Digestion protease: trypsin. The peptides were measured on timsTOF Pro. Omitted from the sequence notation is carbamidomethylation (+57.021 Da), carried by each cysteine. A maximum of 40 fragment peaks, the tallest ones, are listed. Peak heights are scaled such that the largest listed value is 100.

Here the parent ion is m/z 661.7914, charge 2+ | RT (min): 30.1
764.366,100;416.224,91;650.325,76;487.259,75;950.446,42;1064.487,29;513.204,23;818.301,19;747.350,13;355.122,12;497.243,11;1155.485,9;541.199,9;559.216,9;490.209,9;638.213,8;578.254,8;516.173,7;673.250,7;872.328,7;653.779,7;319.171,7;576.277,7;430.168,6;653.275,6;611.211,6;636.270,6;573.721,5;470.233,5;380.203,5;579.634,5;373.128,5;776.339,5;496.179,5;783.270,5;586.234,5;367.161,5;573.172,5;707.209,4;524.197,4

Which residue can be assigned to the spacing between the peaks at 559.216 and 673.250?
It works out to 114.034, which fits asparagine (N) (residue mass 114.043).

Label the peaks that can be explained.
y3: 319.171
y4: 416.224
y5: 487.259
y6: 650.325
y7: 764.366
y8: 950.446
y9: 1064.487
b4: 559.216
b5: 673.250
y5-NH3: 470.233
b3-H2O: 355.122
b4-H2O: 541.199
b6-H2O: 818.301
parent-NH3(2+): 653.275
internal ENW: 430.168
parent-NH3(2+)+i: 653.779

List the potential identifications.
- EENWNYAPSGR | confident

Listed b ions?
b4 and b5.

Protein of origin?
ferroxidase (hephl1a, A0A6P6LAU2, Carassius auratus), residues 31 to 41 (other genes whose proteins hold it: 9).

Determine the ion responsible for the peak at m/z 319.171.
The signal at m/z 319.171 is annotated y3: the last 3 residues (SGR), charge 1+.

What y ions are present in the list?
y3, y4, y5, y6, y7, y8 and y9.